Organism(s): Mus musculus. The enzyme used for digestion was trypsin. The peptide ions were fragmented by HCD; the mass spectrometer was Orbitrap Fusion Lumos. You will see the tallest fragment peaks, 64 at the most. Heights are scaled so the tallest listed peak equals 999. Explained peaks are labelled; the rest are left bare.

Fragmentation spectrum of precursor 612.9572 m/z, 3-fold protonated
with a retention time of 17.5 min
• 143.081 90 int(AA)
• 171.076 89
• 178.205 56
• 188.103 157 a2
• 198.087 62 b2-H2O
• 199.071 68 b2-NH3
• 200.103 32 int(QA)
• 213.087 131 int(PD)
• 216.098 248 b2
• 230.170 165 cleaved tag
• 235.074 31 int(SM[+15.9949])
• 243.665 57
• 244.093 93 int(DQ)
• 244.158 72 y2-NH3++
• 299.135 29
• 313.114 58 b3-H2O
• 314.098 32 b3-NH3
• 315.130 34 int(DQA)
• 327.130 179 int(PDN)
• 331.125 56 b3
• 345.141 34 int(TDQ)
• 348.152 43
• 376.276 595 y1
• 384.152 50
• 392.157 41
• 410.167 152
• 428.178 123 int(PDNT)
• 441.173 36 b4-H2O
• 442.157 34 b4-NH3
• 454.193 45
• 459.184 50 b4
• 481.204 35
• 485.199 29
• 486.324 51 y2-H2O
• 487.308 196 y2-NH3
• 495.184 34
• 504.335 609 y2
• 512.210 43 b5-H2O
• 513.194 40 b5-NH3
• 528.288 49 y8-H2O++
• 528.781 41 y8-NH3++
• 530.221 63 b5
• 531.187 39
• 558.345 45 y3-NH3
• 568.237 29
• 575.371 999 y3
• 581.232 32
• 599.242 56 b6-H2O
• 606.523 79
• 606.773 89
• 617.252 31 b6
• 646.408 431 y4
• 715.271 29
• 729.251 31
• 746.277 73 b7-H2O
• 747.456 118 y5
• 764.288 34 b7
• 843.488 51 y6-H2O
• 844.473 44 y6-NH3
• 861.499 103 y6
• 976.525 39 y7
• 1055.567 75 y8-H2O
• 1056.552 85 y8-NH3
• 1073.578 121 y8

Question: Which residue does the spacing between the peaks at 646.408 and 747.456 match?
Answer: Taking the difference yields 101.048, in agreement with threonine (T), residue mass 101.048.

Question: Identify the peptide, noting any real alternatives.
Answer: NTDQASM[+15.9949]PDNTAAQK[+229.1629]
Confidence in the match: 99%

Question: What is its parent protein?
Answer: Myosin-11 (Myh11, O08638), residues 366 to 380; it is shared, with other genes numbering 1.